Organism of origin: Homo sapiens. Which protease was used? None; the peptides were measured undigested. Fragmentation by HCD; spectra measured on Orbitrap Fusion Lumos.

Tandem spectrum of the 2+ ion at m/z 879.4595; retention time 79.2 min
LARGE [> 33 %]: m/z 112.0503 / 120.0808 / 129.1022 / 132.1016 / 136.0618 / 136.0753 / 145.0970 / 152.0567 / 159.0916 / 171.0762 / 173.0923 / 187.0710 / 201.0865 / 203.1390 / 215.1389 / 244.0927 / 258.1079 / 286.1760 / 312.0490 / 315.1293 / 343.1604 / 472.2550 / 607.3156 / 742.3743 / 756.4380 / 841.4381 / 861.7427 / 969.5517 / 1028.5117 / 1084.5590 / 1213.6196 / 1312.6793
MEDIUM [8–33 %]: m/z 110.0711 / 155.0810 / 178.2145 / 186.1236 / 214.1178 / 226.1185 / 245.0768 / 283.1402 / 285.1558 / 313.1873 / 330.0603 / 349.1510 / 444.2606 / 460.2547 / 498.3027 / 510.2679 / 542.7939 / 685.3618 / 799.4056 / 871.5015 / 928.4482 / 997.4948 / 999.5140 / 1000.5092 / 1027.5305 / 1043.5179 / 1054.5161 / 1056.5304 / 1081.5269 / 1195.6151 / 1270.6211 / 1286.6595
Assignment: TALWGKVNVDEVGGEAL
Chance of being right: 99%
Molecular formula: C78H124N20O26
Calculated monoisotopic mass: 1756.8996 Da
Explained intensity: 46%
Bond coverage: 11 of 16
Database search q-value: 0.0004
Protein: Hemoglobin subunit beta (HBB, P68871)
Organism: Homo sapiens
Observed mass: 1756.904 Da
Stretches of unproven order: T1-A2, G5-V7, N8-V9, G14-E15
Identified fragments: y1 132.1016, a2 145.0970, b2-H2O 155.0810, W immonium 159.0916, b2 173.0923, y2 203.1390, internal VGG 214.1178, internal GGE 244.0927, internal GEA 258.1079, b3 286.1760, internal VNV 313.1873, internal GGEA 315.1293, internal EVGG 343.1604, a4 444.2606, b4 472.2550, b10 2+ 542.7939, b11 2+ 607.3156, b13 2+ 685.3618, b7 756.4380, b9 969.5517, b11-H2O 1195.6151, b11 1213.6196, y13 1286.6595, b12 1312.6793